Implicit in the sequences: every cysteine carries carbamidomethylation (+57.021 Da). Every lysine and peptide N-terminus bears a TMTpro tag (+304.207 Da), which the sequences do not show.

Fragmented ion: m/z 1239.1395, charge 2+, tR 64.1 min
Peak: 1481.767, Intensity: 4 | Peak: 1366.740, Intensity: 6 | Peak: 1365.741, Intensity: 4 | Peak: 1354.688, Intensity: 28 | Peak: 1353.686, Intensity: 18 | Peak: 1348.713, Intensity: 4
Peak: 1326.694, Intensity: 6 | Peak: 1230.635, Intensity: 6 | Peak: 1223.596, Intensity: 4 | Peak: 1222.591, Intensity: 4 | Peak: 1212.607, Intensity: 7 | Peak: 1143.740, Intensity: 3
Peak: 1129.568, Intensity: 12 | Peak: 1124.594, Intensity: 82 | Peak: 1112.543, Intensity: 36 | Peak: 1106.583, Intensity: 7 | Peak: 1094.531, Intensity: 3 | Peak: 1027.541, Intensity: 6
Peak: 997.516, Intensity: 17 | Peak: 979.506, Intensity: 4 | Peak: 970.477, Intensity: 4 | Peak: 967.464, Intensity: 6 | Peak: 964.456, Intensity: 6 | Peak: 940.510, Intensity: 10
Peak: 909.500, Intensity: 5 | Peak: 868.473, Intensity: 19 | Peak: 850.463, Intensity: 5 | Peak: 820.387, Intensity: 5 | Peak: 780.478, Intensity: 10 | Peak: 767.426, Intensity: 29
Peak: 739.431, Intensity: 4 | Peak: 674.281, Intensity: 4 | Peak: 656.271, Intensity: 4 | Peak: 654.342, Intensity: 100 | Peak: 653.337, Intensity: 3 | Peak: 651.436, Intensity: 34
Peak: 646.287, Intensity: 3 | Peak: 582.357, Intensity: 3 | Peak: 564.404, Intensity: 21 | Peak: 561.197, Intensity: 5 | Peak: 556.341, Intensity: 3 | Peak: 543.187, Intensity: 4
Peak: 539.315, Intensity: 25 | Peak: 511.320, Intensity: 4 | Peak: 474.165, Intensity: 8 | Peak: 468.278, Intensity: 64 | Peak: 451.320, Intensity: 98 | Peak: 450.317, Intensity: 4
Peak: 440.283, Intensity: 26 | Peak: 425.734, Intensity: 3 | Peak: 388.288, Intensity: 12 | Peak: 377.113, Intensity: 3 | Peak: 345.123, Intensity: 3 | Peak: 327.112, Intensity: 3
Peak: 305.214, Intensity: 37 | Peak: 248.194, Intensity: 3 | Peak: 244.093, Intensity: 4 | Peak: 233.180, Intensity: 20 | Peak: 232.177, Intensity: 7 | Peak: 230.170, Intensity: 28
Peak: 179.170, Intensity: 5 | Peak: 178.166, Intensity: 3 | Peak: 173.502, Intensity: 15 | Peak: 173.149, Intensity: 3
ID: YADLTEDQLPSCESLK (high)
Molecular formula: C95[13C]14H175N21[15N]4O37S
Precursor error: -0.3 ppm
Bond coverage: 14 of 15
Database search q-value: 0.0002
Neutral mass: 2476.264 Da
Residues whose order the peaks leave open: Q8-L9
Matched peaks: 244.093 [internal-DQ], 305.214 [tag ion], 327.112 [internal-PSC-H2O], 345.123 [internal-PSC], 377.113 [internal-SCE], 440.283 [a1], 451.320 [y1], 468.278 [b1], 474.165 [internal-PSCE], 511.320 [a2], 539.315 [b2], 561.197 [internal-PSCES], 564.404 [y2], 651.436 [y3], 654.342 [b3], 674.281 [internal-PSCESL], 739.431 [a4], 767.426 [b4], 780.478 [y4], 850.463 [b5-H2O], 868.473 [b5], 940.510 [y5], 979.506 [b6-H2O], 997.516 [b6], 1027.541 [y6], 1094.531 [b7-H2O], 1106.583 [y7-H2O], 1112.543 [b7], 1124.594 [y7], 1222.591 [b8-H2O], 1223.596 [b8-H2O isotope], 1230.635 [p-NH3++], 1348.713 [y9-NH3], 1353.686 [b9], 1354.688 [b9 isotope], 1365.741 [y9], 1366.740 [y9 isotope]

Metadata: Sample from Rattus norvegicus. Experimental condition: material: whole brain. Proteins were cut into peptides with trypsin. The instrument was Orbitrap Fusion, and the fragmentation method was HCD.